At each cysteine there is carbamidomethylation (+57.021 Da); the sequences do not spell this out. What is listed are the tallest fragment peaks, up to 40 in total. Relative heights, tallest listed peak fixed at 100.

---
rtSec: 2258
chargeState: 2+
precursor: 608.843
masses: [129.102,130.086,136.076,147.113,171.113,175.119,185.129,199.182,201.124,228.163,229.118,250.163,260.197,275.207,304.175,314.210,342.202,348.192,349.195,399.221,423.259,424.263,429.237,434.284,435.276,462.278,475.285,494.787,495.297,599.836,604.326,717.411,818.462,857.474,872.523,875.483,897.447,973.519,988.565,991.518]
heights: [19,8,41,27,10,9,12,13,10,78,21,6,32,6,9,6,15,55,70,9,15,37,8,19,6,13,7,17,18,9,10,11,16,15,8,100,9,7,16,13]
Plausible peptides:
* (+27.99)-SLLGTLEEAKK [likely]
* S(+27.99)LLGTLEEAKK [unlikely]
From protein: Clusterin (CLU, Q29482)
Residues: 68-78
Taxon: Equus caballus
Observed mass: 1215.671 Da
Peak annotations (top candidate):
129.102	y1-H2O
130.086	y1-NH3
147.113	y1
201.124	a2
229.118	b2
275.207	y2
314.210	a3
342.202	b3
399.221	b4
429.237	y8-H2O++
475.285	y4
494.787	y9++
599.836	precursor-H2O++
604.326	y5
717.411	y6
818.462	y7
857.474	y8-H2O
875.483	y8
988.565	y9

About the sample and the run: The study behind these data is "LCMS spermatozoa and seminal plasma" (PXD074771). Organism: Equus caballus. Ejaculates separated into seminal plasma and sperm pellet; proteins digested and analysed by Vanquish nanoLC with Orbitrap Exploris 240 in DDA mode; Sequest HT search against horse UniProt proteome, 1% FDR. Recorded for this sample: material: spermatozoa (semen pellet). Digested with trypsin. The data were collected using HCD fragmentation.